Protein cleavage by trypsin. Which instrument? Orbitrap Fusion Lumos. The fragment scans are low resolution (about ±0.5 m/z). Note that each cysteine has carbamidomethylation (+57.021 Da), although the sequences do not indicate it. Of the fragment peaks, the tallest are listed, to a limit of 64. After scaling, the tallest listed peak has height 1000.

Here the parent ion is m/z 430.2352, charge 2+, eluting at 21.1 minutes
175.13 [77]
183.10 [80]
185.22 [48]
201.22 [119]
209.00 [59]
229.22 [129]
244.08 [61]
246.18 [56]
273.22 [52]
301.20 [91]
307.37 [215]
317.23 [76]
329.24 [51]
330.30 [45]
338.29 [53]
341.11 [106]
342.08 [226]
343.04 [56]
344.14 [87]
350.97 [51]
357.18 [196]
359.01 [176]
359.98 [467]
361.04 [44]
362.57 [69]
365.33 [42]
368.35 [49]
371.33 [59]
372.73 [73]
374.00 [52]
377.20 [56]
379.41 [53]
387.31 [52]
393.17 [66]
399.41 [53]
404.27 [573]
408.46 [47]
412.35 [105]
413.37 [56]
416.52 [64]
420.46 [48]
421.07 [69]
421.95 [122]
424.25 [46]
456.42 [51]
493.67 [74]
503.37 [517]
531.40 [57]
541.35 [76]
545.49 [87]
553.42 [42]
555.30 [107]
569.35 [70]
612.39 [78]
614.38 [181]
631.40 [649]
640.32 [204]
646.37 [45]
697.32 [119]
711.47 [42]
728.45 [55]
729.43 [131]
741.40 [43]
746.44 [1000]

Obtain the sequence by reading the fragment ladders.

The precursor has m/z 430.2352 and charge 2+, which gives a neutral mass of 858.456 Da.

y ladder, read from the C-terminal end, beginning with water plus a proton (19.018):
y1 175.13: +156.11 = R
y2 246.18: +71.05 = A
y3 317.23: +71.05 = A
y4 404.27: +87.04 = S
y5 503.37: +99.10 = V
y6 631.40: +128.03 = K/Q
y7 746.44: +115.04 = D
Remainder from the last y ion to MH+: 113.02 = L/I

The b series is read from the N-terminus and starts from a proton (1.007):
b? 357.18: +356.17 = an unassigned stretch
b? 456.42: +99.24 = V
b? 614.38: +157.96 = possibly A + S, or G + T
Subtract the last b ion from the whole peptide (MH+, less water): 227.07 = possibly A + R, or K/Q + V, or L/I + N

The peptide IDQVSAAR is the match, with a theoretical mass of 858.456 Da. Note that the steps do not separate L from I or K from Q.

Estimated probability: 99%
What each peak is: [(175.13, "y1"), (201.22, "a2"), (229.22, "b2 or y2-NH3"), (246.18, "y2"), (307.37, "y6-H2O++"), (317.23, "y3"), (329.24, "a3"), (357.18, "b3"), (404.27, "y4"), (456.42, "b4"), (503.37, "y5"), (614.38, "b6"), (631.40, "y6"), (728.45, "y7-H2O"), (729.43, "y7-NH3"), (746.44, "y7")]